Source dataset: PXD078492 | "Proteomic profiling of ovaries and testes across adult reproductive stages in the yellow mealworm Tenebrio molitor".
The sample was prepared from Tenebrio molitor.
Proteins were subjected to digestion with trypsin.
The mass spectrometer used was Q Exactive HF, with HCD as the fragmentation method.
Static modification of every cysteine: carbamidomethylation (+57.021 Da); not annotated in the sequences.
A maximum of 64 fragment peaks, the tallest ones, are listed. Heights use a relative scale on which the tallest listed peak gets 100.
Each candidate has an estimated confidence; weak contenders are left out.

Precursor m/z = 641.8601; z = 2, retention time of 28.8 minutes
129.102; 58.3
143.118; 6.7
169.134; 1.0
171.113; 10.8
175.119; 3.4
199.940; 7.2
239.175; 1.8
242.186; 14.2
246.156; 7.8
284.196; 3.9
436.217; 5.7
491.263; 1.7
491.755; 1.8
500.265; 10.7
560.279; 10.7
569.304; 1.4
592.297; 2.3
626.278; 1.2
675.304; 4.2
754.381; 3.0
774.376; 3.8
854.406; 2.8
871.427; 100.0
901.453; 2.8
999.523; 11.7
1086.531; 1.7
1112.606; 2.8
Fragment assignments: 175.119 y1+ +R, 246.156 y2+ +A, 560.279 y5+ +NAE, 675.304 y6+ +D, 774.376 y7+ +V, 871.427 y8+ +P, 436.217 y8++, 999.523 y9+ +K, 500.265 y9++, 1112.606 y10+ +I, 171.113 b2+ +GI, 284.196 b3+ +I, 854.406 y8-NH3+, 491.263 y9-H2O++, 491.755 y9-NH3++, 143.118 a2+, 242.186 internal IK, 626.278 internal PVDNAE
Top hit: GIIKPVDNAEAR [0.99]
Modified residues: none
Bond coverage: 8 of 11
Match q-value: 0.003
Specificity: one end was not made by the enzyme
Order taken from the database: G1-I2, N8-E10